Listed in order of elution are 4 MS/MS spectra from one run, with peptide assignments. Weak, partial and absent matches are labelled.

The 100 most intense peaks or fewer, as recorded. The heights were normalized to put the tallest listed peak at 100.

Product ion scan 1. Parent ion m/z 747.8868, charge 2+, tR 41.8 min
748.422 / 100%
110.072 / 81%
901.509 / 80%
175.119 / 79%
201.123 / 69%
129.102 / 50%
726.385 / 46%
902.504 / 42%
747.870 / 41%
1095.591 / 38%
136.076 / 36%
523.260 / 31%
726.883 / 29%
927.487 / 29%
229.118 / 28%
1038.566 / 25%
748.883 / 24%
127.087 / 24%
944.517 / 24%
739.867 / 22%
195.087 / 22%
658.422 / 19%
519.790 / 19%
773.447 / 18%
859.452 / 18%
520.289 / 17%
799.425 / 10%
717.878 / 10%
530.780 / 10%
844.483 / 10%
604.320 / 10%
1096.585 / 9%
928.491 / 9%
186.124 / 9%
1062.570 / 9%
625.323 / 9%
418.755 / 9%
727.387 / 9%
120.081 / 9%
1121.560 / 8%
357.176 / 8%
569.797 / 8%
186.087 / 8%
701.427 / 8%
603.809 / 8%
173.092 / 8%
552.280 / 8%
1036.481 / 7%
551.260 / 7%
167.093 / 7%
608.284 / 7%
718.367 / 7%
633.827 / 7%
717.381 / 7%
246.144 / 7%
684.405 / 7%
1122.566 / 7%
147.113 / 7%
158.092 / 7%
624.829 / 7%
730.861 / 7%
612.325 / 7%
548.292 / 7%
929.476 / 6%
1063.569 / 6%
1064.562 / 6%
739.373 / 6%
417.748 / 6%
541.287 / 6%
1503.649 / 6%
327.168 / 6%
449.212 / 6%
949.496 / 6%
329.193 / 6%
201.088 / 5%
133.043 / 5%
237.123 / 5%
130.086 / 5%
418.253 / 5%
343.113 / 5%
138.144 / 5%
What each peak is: -
Proposed sequence: no peptide assigned

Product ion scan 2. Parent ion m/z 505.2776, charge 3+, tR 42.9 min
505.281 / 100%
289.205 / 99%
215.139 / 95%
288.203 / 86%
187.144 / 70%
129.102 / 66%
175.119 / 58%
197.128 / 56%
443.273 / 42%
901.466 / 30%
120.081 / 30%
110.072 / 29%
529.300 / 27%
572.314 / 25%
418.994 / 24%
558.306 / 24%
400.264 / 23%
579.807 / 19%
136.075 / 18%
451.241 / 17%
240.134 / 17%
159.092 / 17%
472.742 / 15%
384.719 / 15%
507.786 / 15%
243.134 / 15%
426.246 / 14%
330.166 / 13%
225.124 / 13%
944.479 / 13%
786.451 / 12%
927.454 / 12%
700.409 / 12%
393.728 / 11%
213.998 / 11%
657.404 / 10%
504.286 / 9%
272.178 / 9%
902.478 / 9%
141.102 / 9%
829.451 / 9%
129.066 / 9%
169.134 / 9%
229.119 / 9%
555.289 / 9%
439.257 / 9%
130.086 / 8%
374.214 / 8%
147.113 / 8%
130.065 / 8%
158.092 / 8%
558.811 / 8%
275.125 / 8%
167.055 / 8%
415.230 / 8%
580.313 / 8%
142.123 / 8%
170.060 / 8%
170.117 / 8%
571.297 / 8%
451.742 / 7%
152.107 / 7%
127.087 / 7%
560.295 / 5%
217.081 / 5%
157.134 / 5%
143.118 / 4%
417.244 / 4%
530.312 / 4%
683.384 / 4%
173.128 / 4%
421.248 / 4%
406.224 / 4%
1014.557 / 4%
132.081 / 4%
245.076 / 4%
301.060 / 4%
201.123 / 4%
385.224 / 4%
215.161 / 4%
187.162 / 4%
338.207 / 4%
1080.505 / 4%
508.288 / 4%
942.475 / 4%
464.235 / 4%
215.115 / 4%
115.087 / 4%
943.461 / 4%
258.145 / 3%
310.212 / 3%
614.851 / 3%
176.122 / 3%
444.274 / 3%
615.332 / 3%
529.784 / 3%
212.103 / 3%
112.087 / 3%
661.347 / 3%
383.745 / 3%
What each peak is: 112.087 is Imm-R-NH3, 158.092 is y1-NH3, 175.119 is y1, 176.122 is y1 M+1, 215.139 is a2, 225.124 is b2-H2O, 243.134 is b2, 330.166 is TLD internal, 338.207 is b3-H2O, 406.224 is y6-H2O++, 415.230 is y6++, 426.246 is y3-NH3, 439.257 is b4-H2O, 443.273 is y3, 444.274 is y3 M+1, 464.235 is y7-NH3++, 472.742 is y7++, 505.281 is precursor+++, 555.289 is y4-NH3, 571.297 is y9-NH3++, 572.314 is y4, 579.807 is y9++, 580.313 is y9++ M+1, 661.347 is b11-H2O++, 683.384 is y5-NH3, 700.409 is y5, 829.451 is y6, 927.454 is y7-NH3, 944.479 is y7
Proposed sequence: ELLTLDEKEPK[+43.0058]R (prob. 0.90)
Molecular formula: C65H112N18O23
Precursor mass error: -2.5 ppm
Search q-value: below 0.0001
Protein match: Small ribosomal subunit protein uS4 (DPMN_034282, A0A9D4M6J5)
Residues: 59-70

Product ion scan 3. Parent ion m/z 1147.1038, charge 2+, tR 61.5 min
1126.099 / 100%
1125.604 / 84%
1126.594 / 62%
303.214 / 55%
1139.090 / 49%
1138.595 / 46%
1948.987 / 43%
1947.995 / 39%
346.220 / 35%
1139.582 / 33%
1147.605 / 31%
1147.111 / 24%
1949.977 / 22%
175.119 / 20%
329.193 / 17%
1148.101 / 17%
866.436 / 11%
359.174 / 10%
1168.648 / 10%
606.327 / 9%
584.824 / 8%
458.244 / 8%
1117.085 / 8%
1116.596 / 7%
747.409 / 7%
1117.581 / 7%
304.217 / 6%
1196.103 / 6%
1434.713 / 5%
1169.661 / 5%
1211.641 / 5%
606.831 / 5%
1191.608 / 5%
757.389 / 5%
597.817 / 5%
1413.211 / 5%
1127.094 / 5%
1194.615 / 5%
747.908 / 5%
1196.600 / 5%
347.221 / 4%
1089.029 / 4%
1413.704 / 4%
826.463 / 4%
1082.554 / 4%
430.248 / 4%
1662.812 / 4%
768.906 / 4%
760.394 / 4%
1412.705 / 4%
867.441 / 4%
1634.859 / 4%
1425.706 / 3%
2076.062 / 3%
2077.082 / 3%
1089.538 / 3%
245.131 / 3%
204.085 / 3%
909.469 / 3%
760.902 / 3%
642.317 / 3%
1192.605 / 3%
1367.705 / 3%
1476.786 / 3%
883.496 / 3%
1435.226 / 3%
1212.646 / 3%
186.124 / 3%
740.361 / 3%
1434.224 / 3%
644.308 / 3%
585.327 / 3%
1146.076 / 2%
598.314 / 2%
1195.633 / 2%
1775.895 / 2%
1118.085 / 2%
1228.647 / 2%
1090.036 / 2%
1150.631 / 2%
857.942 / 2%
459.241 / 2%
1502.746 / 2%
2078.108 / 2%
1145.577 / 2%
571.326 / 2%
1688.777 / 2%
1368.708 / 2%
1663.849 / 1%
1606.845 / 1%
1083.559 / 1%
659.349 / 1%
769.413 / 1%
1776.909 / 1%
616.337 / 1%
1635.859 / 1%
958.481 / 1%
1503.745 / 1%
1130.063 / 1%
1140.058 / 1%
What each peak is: 175.119 is y1, 245.131 is b2, 329.193 is y2-NH3, 346.220 is y2, 347.221 is y2 M+1, 359.174 is b3, 430.248 is a4, 458.244 is b4, 571.326 is b5, 597.817 is y10-NH3++, 598.314 is y10-NH3++ M+1, 606.327 is y10++, 606.831 is y10++ M+1, 642.317 is y5-NH3, 659.349 is y5, 740.361 is b7-NH3, 757.389 is b7, 760.394 is y13-NH3++, 760.902 is y13-NH3++ M+1, 768.906 is y13++, 769.413 is y13++ M+1, 857.942 is b16-NH3++, 909.469 is y8-NH3, 1082.554 is b10, 1083.559 is b10 M+1, 1138.595 is precursor-NH3++, 1139.090 is precursor-NH3++ M+1, 1139.582 is precursor-NH3++ M+2, 1194.615 is y10-NH3, 1211.641 is y10, 1212.646 is y10 M+1, 1367.705 is b12, 1368.708 is b12 M+1, 1634.859 is b15, 1635.859 is b15 M+1, 1947.995 is b18, 1948.987 is b18 M+1, 1949.977 is b18 M+2
Proposed sequence: IMNVIGEPIDERGPIPTDK[+43.0058]R (prob. 0.90)
Molecular formula: C98H165N29O32S
Precursor mass error: +1.5 ppm
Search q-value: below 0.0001
Protein match: ATP synthase subunit beta (DPMN_063231, A0A9D4HJY7)
Residues: 139-158

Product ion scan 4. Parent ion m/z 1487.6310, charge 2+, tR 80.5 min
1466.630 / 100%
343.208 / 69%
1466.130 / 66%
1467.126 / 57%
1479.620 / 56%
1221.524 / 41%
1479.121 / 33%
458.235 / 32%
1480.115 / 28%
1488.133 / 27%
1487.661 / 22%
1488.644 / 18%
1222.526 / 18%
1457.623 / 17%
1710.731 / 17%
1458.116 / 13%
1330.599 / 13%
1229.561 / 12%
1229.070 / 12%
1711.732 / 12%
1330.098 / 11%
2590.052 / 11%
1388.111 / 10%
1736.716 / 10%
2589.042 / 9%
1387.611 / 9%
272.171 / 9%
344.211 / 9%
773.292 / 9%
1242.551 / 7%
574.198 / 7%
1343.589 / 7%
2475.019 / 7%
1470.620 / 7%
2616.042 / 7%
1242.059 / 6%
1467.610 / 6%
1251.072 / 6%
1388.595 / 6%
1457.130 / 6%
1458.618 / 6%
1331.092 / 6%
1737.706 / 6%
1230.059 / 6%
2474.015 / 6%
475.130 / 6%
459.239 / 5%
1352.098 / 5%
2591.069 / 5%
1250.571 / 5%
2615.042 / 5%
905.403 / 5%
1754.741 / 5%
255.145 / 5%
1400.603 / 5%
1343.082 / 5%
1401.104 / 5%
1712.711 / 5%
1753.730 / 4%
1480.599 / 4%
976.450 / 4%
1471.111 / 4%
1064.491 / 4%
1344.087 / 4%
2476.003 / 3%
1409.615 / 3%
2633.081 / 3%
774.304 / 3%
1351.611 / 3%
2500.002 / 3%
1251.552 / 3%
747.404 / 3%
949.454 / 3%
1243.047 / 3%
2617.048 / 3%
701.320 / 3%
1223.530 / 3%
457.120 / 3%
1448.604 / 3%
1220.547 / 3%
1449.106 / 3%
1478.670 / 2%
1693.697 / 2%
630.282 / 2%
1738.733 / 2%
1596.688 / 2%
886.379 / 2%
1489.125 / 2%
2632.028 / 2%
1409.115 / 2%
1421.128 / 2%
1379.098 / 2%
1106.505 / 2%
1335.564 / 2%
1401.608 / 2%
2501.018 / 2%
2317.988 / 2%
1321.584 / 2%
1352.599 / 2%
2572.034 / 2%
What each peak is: 255.145 is y2-NH3, 272.171 is y2, 343.208 is y3, 344.211 is y3 M+1, 458.235 is y4, 459.239 is y4 M+1, 630.282 is y6, 701.320 is y7, 905.403 is y9, 976.450 is y10, 1321.584 is y13-NH3, 1387.611 is b13-H2O, 1388.595 is b13-NH3, 1400.603 is b28++, 1401.104 is b28++ M+1, 1401.608 is b28++ M+2, 1479.121 is precursor-NH3++, 1479.620 is precursor-NH3++ M+1, 1480.115 is precursor-NH3++ M+2, 2500.002 is b25-NH3, 2501.018 is b25-NH3 M+1, 2615.042 is b26-NH3, 2616.042 is b26-NH3 M+1, 2617.048 is b26-NH3 M+2, 2632.028 is b26
Proposed sequence: M[+15.9949]CDDELAALVVDNGSSMCKAGFAGDDAPR (prob. 0.85); or MCDDELAALVVDNGSSM[+15.9949]CKAGFAGDDAPR (prob. 0.05)
Localization is not certain.
Molecular formula: C120H192N34O46S4
Precursor mass error: -4.6 ppm
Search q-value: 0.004
Protein match: Actin (DPMN_182593, A0A9D4DFY6)
Residues: 1-29

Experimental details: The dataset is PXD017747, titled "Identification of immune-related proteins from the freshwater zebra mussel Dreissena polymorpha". The sample analysed here came from Dreissena polymorpha. The enzyme used for digestion was trypsin. Analysis was carried out on Q Exactive HF.